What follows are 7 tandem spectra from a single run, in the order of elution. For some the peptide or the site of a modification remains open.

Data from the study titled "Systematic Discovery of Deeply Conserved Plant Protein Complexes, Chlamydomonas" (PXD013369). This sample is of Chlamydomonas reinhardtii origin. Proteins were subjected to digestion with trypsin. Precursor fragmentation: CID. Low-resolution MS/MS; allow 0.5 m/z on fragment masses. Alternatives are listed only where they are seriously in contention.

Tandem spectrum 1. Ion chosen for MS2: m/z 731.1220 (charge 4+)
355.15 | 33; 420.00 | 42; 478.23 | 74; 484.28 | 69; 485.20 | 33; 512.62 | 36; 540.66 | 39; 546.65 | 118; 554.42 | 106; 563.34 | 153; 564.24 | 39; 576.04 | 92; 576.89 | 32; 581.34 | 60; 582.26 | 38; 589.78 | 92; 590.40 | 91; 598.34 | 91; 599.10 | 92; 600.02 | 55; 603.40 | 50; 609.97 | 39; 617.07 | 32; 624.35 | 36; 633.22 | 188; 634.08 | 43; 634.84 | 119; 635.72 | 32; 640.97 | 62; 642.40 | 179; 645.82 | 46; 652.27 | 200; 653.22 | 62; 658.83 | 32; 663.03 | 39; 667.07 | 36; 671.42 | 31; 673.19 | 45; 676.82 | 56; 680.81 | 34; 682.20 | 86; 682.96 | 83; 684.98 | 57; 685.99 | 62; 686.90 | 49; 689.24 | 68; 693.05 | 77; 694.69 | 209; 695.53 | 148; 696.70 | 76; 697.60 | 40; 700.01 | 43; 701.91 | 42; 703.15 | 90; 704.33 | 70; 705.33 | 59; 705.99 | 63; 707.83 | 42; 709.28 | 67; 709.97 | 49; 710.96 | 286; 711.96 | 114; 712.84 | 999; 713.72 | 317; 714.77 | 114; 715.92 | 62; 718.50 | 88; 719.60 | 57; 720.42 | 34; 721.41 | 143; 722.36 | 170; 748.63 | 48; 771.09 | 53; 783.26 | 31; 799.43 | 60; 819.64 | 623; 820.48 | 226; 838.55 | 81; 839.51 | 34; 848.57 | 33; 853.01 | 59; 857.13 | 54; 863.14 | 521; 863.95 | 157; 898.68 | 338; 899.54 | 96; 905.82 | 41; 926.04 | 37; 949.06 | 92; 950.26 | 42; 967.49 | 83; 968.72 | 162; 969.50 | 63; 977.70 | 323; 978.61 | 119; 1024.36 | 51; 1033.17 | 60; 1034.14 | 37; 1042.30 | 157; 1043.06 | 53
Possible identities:
1) RPGAGAAAGEEGTASPGGTTPSRPRPGASTAK via the M+1 peak: high, 99%
Formula: C119H198N42O44
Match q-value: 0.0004
Measured neutral mass: 2920.459 Da (M+1 peak)
Labelled peaks: b7-18 or b13^2 = 563.34; b7 = 581.34; b14^2 = 599.10; b15^2 = 642.40; b8 or y21^3 = 652.27; b9 = 709.28; y17^2 = 819.64; b10 = 838.55; b10+i = 839.51; y18^2 = 863.14; y19^2 = 898.68; y20^2 = 949.06; b11 = 967.49; y21^2 = 977.70; y22^2 = 1042.30

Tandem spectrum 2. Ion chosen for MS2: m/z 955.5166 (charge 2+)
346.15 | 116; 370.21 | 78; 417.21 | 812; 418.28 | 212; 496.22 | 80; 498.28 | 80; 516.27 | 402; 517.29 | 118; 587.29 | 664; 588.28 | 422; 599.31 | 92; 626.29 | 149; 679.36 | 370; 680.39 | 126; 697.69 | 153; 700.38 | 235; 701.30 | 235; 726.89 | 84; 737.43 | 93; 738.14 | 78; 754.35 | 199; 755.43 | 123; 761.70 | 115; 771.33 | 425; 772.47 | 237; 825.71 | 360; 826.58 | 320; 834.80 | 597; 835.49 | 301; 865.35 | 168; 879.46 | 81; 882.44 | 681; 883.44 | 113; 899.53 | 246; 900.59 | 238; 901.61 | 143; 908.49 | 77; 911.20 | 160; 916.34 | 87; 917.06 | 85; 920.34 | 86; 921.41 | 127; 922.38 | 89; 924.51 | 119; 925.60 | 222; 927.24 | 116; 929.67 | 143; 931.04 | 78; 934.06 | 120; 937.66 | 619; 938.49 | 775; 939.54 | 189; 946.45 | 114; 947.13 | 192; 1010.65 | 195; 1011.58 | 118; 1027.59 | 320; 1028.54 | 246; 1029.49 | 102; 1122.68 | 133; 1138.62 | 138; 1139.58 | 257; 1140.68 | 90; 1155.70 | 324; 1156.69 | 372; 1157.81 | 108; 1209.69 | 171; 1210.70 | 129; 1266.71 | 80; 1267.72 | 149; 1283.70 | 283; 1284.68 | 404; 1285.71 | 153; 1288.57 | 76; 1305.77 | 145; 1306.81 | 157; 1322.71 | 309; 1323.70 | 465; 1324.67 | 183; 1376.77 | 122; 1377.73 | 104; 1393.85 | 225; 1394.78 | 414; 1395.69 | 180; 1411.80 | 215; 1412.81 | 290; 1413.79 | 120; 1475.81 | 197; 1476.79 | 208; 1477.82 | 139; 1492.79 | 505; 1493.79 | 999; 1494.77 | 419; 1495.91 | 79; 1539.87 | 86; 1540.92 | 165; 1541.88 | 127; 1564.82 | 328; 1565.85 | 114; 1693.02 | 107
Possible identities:
1) LQQQQQ(deam)QQQALAVAQAK: low, 45%
2) LQQQQQQ(deam)QQALAVAQAK: very low, 25%
3) LQQQQQQQQ(deam)ALAVAQAK: very low, 15%
Protein's organism: Chlamydomonas reinhardtii
Measured neutral mass: 1909.019 Da
Labelled peaks for the first candidate: y3 = 346.15; b3 = 370.21; y4 = 417.21; y4+i = 418.28; b4 = 498.28; y5 = 516.27; y5+i = 517.29; y6 = 587.29; b5 = 626.29; y7 = 700.38; b6-18 = 737.43; y8 = 771.33; y8+i = 772.47; y15^2 = 834.80; b7-18 = 865.35; b7 = 883.44; y9 = 899.53; parent-18^2 = 946.45; y10 = 1027.59; y10+i = 1028.54; y11-17 = 1138.62; b9 = 1139.58; b9+i = 1140.68; y11 = 1155.70; y12-17 = 1267.72; y12 = 1284.68; y12+i = 1285.71; b11 = 1323.70; b11+i = 1324.67; b12-18 = 1376.77; b12-18+i = 1377.73; b12 = 1394.78; y13 = 1412.81; y13+i = 1413.79; b13-18 = 1475.81; b13-17 = 1476.79; b13-17+i = 1477.82; b13 = 1493.79; b13+i = 1494.77; y14 = 1540.92; y14+i = 1541.88; b14 = 1564.82; b14+i = 1565.85; b15 = 1693.02

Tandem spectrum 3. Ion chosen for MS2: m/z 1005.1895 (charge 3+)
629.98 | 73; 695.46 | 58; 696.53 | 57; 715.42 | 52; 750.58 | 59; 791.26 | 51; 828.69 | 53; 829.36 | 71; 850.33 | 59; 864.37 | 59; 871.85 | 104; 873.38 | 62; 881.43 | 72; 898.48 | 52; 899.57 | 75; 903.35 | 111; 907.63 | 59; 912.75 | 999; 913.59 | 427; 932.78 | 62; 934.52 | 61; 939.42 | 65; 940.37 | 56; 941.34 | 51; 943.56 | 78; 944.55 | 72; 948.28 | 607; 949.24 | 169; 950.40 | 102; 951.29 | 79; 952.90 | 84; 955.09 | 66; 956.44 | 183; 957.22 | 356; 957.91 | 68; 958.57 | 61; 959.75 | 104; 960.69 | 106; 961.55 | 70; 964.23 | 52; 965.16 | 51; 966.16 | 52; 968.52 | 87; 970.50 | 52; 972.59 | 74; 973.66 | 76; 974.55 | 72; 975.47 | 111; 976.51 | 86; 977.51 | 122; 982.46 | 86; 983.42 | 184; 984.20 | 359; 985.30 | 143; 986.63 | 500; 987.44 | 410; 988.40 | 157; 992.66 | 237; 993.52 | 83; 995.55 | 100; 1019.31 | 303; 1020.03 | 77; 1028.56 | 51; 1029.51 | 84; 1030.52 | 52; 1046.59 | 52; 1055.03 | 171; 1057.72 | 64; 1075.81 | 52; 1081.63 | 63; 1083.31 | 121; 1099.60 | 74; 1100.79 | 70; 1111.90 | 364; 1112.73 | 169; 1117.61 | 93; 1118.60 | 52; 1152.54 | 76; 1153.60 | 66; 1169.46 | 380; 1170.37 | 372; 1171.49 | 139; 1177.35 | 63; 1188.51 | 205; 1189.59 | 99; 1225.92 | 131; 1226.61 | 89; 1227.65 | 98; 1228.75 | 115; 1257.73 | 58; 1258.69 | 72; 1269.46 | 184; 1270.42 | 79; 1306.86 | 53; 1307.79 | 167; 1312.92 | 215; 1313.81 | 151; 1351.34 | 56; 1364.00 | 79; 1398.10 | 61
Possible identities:
1) AGSATSSLDGGAAAAPARPSGPPPQVGAPLGTPK via the M+2 peak: medium, 70%
2) AGSATSSLDGGAAAAPARPSGPPPQ(deam)VGAPLGTPK via the M+1 peak: very low, 20%
The 1 Da shift has two readings: isotope or deamidation.
Protein's organism: Chlamydomonas reinhardtii
Measured neutral mass: 3012.547 Da (M+2 peak)
Labelled peaks for the first candidate: y19^2 = 912.75; y20^2 = 948.28; b12 = 975.47; b12+i = 976.51; y21^2 = 983.42; y22^2 = 1019.31; y23^2 = 1055.03; y24^2 = 1083.31; y25^2 = 1111.90; b14 = 1117.61; b14+i = 1118.60; y26^2 = 1169.46; b15 = 1188.51; b15+i = 1189.59; y27^2 = 1225.92; y13 = 1258.69; y28^2 = 1269.46; y29^2 = 1312.92

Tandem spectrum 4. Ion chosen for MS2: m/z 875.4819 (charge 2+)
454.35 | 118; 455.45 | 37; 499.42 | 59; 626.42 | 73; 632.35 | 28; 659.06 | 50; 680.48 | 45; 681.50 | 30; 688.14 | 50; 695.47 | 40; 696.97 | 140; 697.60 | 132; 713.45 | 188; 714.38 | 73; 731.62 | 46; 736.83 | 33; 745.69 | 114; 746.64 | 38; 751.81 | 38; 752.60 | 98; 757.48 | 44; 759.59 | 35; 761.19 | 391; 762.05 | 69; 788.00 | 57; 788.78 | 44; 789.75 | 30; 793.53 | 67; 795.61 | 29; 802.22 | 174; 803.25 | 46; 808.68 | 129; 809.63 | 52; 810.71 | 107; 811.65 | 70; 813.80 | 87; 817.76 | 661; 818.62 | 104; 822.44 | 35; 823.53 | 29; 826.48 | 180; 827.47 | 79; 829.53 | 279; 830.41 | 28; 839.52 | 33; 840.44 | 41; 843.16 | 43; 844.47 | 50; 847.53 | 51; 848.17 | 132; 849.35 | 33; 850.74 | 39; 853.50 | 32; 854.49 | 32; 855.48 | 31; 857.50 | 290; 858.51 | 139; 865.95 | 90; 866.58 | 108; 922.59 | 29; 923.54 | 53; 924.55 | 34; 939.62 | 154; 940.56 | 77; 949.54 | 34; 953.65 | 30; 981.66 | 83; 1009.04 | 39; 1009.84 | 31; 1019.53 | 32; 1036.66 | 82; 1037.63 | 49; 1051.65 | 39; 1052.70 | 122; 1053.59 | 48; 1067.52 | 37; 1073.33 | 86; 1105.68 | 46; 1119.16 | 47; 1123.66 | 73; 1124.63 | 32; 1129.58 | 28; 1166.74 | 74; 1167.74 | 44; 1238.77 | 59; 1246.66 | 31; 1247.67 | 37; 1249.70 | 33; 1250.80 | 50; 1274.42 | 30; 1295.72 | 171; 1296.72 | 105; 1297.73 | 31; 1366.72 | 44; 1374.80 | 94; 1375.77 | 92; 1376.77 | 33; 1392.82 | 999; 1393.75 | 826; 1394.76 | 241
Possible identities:
1) DLKPENLLLSGDGHLK via the M+1 peak: high, 99%
Formula: C77H129N21O25
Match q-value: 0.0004
Protein's organism: Chlamydomonas reinhardtii
Measured neutral mass: 1748.949 Da (M+1 peak)
Labelled peaks: b4 or y4 = 454.35; y6 = 626.42; b6-17 = 680.48; y7-18 = 695.47; y13^2 = 696.97; y7 = 713.45; y7+i = 714.38; b14^2 = 745.69; y14^2 = 761.19; b7-17 = 793.53; b15^2 = 802.22; y15^2 = 817.76; y8 = 826.48; y8+i = 827.47; parent-18^2 = 865.95; y9-17 = 922.59; b8 = 923.54; b8+i = 924.55; y9 = 939.62; y9+i = 940.56; b9 = 1036.66; b9+i = 1037.63; y10 = 1052.70; y10+i = 1053.59; b10-18 = 1105.68; b10 = 1123.66; b10+i = 1124.63; y11 = 1166.74; y11+i = 1167.74; y12 or b12 = 1295.72; y13-18 = 1374.80; y13 = 1392.82; y13+i = 1393.75

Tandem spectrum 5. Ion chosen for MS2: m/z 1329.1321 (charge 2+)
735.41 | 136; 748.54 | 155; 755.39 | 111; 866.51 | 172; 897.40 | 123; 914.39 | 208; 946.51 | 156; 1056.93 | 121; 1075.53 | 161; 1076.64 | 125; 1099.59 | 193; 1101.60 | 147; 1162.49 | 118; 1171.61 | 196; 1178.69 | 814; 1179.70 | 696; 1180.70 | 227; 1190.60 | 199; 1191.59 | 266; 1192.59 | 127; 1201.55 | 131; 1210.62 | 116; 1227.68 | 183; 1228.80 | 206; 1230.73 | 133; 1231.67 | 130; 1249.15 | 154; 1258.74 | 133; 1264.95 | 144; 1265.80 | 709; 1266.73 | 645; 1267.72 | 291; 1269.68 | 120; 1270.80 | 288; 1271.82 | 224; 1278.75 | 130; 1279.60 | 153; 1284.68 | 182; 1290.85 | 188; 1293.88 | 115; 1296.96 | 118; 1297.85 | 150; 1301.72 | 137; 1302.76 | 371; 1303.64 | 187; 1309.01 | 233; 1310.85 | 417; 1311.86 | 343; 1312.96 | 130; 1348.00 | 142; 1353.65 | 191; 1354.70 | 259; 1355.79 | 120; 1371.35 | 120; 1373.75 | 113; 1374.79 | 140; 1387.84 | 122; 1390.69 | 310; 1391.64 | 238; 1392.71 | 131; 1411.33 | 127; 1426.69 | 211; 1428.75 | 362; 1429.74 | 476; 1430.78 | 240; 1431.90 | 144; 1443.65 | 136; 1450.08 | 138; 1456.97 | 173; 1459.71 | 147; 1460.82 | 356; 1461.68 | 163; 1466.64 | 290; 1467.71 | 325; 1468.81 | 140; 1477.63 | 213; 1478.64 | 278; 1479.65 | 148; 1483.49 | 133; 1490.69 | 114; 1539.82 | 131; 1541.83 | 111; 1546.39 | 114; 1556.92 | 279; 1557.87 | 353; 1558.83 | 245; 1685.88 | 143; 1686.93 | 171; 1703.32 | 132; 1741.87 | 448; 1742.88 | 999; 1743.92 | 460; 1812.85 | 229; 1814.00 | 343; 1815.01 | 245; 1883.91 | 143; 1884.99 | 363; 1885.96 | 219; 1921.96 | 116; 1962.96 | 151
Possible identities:
1) NGDAWVEAAGQQYSPSQMGAFVLTK via the M+2 peak: low, 50%
2) NGDAWVEAAGQQYSPSQ(deam)MGAFVLTK via the M+1 peak: very low, 35%
The 1 Da shift has two readings: isotope or deamidation.
Protein's organism: Chlamydomonas reinhardtii
Measured neutral mass: 2656.250 Da (M+2 peak)
Labelled peaks for the first candidate: y7 = 735.41; b7-17 = 755.39; y8 = 866.51; b9-17 = 897.40; b9 = 914.39; b11 = 1099.59; y11 = 1178.69; y11+i = 1179.70; b12-17 = 1210.62; b12 = 1227.68; y12 = 1265.80; y12+i = 1266.73; b13 = 1390.69; b13+i = 1391.64; y13 = 1428.75; b14-18 = 1459.71; b14 = 1477.63; y14-17 = 1539.82; y14 = 1556.92; y16 = 1741.87; y17 = 1812.85; y18 = 1883.91

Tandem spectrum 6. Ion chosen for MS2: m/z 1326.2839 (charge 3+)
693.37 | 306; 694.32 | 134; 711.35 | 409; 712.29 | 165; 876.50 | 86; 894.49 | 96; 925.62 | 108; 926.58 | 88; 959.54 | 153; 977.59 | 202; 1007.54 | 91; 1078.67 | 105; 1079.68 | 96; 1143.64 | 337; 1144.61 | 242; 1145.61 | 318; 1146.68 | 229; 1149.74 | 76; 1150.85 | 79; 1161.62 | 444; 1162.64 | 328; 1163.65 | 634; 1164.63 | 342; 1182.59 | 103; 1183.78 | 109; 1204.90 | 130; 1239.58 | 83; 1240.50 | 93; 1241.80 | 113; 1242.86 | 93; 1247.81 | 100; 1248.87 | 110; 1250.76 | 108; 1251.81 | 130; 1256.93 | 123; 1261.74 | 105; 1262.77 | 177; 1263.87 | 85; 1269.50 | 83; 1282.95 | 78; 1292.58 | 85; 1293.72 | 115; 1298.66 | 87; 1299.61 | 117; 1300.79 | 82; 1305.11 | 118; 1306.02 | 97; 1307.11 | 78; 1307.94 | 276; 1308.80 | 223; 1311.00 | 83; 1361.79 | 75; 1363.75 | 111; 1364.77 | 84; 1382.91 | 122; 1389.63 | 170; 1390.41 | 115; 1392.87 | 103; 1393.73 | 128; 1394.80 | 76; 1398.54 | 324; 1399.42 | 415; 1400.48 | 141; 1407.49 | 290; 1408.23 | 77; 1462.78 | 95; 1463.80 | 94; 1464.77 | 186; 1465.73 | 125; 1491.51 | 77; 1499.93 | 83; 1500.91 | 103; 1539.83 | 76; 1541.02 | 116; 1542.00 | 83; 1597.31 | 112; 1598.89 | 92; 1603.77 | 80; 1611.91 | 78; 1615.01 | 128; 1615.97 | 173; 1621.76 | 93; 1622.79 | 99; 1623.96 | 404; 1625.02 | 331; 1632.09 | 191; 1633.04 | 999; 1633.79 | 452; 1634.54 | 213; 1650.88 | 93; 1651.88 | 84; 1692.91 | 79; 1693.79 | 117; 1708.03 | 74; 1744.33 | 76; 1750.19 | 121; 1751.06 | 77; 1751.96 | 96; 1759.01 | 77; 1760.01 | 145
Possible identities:
1) MTPQPGVPPEEC(cam)GAAVAAESSTGTWTTVWTDGLTSLDR via the M+1 peak: fairly high, 85%
Formula: C170H263N45O61S2
Protein's organism: Chlamydomonas reinhardtii
Measured neutral mass: 3975.830 Da (M+1 peak)
Labelled peaks: b7-18 = 693.37; b7-18+i = 694.32; b7 = 711.35; b7+i = 712.29; y8 = 876.50; y9-18 = 959.54; y9 = 977.59; b11-18 or y10-18 = 1145.61; y10 or b11 = 1163.65; b25-18^2 = 1247.81; b25^2 = 1256.93; y11 = 1262.77; y11+i = 1263.87; y12 = 1363.75; y12+i = 1364.77; y27^2 or b28^2 = 1407.49; y13 = 1464.77; y13+i = 1465.73; b16-18 = 1603.77; b16 = 1621.76; b16+i = 1622.79; y31^2 = 1633.04; y14 = 1650.88; y14+i = 1651.88; b17 = 1692.91; y15 = 1751.96; y34^2 = 1760.01

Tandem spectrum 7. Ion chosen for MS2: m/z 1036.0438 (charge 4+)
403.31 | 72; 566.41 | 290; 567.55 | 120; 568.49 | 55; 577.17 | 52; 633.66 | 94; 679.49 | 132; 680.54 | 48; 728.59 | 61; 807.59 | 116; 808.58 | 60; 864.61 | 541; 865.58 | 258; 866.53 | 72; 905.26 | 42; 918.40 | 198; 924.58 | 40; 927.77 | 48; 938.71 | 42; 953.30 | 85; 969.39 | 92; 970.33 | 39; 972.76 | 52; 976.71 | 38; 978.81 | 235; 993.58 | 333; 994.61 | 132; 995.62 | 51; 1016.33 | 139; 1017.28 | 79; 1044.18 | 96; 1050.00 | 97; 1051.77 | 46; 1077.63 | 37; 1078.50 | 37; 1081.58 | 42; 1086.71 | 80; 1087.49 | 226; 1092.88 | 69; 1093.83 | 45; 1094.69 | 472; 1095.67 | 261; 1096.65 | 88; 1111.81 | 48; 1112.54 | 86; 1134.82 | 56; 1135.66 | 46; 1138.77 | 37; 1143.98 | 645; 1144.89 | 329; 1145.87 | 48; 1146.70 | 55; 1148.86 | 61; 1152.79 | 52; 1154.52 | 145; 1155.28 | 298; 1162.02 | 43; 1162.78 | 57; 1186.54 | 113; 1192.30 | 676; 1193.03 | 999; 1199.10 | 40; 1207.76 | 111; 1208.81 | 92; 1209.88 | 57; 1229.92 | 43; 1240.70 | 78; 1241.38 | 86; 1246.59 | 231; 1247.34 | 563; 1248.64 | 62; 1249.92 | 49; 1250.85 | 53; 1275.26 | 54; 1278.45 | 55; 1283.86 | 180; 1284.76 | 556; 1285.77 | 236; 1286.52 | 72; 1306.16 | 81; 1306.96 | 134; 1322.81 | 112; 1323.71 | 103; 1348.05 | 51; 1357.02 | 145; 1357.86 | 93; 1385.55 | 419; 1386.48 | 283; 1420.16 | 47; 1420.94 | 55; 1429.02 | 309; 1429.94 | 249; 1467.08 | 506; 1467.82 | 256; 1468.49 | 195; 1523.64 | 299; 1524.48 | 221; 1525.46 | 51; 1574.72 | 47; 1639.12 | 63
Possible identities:
1) KGSITQLPILTMPNDDITHPIPDLTGYITEGQIYIDR via the M+2 peak: low, 50%
2) KGSITQLPILTMPN(deam)DDITHPIPDLTGYITEGQIYIDR via the M+1 peak: low, 45%
The 1 Da shift has two readings: isotope or deamidation.
Protein's organism: Chlamydomonas reinhardtii
Measured neutral mass: 4140.146 Da (M+2 peak)
Labelled peaks for the first candidate: y3 = 403.31; y4 = 566.41; y4+i = 567.55; y5 = 679.49; y5+i = 680.54; b7 = 728.59; y6 = 807.59; y7 = 864.61; y7+i = 865.58; y16^2 = 927.77; b9 = 938.71; y25^3 = 953.30; y8 = 993.58; y8+i = 994.61; b28^3 = 1016.33; b29^3 = 1050.00; b10 = 1051.77; y9-17 = 1077.63; b20^2 = 1087.49; y9 = 1094.69; y9+i = 1095.67; b21^2 = 1143.98; b11 = 1152.79; b32^3 = 1154.52; b22^2 or b33^3 = 1192.30; y10 = 1207.76; y10+i = 1208.81; b23^2 = 1249.92; b12 = 1283.86; b24^2 = 1306.16; b25^2 = 1357.02; b26^2 = 1385.55; y25^2 = 1429.02; b27^2 = 1467.08; b28^2 = 1523.64